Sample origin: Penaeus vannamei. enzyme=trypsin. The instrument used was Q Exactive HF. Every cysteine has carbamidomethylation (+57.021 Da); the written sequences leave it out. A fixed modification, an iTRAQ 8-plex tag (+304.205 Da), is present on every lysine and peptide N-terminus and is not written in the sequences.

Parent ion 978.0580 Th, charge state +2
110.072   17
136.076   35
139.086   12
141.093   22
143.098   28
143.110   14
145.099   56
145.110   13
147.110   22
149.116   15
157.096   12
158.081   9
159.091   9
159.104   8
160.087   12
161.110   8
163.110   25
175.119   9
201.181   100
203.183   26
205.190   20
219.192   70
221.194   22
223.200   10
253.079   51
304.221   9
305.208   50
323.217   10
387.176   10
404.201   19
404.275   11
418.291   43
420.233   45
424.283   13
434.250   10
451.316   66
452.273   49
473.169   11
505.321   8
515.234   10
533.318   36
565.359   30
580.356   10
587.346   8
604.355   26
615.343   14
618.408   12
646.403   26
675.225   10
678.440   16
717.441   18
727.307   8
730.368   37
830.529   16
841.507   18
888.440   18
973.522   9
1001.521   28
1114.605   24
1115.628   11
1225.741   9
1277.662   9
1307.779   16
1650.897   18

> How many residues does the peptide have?
Its length is 11 residues.

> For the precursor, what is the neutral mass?
The expression (m/z − 1.00728) × 2 evaluates to 1954.101 Da.

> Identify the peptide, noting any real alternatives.
1. FYDTGLLYLNK - high

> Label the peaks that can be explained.
y1	451.316
y2	565.359
y3	678.440
y4	841.507
y8	1225.741
b1	452.273
b2	615.343
b3	730.368
b5	888.440
b6	1001.521
b7	1114.605
b8	1277.662
a1	424.283
a2	587.346
a6	973.522
immonium Y	136.076

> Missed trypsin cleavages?
None present.

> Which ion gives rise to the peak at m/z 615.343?
The m/z 615.343 peak is b2, meaning the first 2 residues (FY), charge 1+.

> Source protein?
Leucine-rich repeat-containing protein 15 (C7M84_002252, A0A3R7QHG7), residues 95 to 105.

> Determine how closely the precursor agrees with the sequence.
Error -0.6 ppm vs. calculated m/z 978.0585.